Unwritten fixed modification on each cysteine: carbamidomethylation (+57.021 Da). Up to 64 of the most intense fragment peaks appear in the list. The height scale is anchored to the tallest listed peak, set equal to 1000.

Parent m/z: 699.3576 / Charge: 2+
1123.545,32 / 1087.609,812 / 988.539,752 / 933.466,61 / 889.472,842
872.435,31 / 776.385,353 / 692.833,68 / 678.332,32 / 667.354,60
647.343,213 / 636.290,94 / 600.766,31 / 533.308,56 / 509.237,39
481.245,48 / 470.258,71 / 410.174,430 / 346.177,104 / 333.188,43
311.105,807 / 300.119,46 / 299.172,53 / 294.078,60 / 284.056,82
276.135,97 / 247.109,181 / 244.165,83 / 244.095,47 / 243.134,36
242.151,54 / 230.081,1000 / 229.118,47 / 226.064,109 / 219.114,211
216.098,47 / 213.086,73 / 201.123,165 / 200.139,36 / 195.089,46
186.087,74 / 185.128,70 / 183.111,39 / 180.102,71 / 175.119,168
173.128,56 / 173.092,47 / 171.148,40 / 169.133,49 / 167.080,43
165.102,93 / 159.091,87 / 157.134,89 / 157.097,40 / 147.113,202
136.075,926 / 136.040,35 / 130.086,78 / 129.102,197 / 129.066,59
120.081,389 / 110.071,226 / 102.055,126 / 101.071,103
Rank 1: YM(ox)VVLENSIGTR - 99%
Modifications: oxidation on M2
Molecular formula: C60H100N16O20S
Calculated mass: 1396.7021 Da
Precursor mass error: -1.0 ppm
Intensity explained: 58%
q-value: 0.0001
Species: Danio rerio
Precursor neutral mass: 1396.701 Da
Residues whose order the peaks leave open: Y1-M2, S8-I9, G10-T11
Peak labels:
1123.545,32 ? / 1087.609,812 y10 / 988.539,752 y9 / 933.466,61 ? / 889.472,842 y8
872.435,31 ? / 776.385,353 y7 / 692.833,68 ? / 678.332,32 ? / 667.354,60 prec-CH4SO^2+
647.343,213 y6 / 636.290,94 ? / 600.766,31 ? / 533.308,56 y5 / 509.237,39 b4
481.245,48 a4 / 470.258,71 ? / 410.174,430 b3 / 346.177,104 b3-CH4SO / 333.188,43 y3
311.105,807 b2 / 300.119,46 ? / 299.172,53 ? / 294.078,60 ? / 284.056,82 ?
276.135,97 ? / 247.109,181 b2-CH4SO / 244.165,83 ? / 244.095,47 ? / 243.134,36 internal-LE
242.151,54 ? / 230.081,1000 ? / 229.118,47 ? / 226.064,109 ? / 219.114,211 ?
216.098,47 ? / 213.086,73 ? / 201.123,165 internal-SI / 200.139,36 ? / 195.089,46 ?
186.087,74 ? / 185.128,70 ? / 183.111,39 internal-SI-H2O / 180.102,71 ? / 175.119,168 y1
173.128,56 internal-SI-CO / 173.092,47 ? / 171.148,40 ? / 169.133,49 ? / 167.080,43 ?
165.102,93 ? / 159.091,87 ? / 157.134,89 ? / 157.097,40 ? / 147.113,202 ?
136.075,926 Y immonium / 136.040,35 ? / 130.086,78 ? / 129.102,197 ? / 129.066,59 ?
120.081,389 ? / 110.071,226 ? / 102.055,126 E immonium / 101.071,103 ?

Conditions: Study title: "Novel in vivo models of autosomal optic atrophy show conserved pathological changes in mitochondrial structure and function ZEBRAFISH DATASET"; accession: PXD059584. Sample origin: Danio rerio. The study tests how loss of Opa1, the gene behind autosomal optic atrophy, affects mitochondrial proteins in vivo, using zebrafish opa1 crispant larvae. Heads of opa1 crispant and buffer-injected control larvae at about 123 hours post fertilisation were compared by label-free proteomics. Experimental condition: material: larval heads. Digest: trypsin. Instrument for these spectra: Q Exactive. Multiply charged fragments may be listed at their singly charged m/z, since the data were charge-deconvoluted.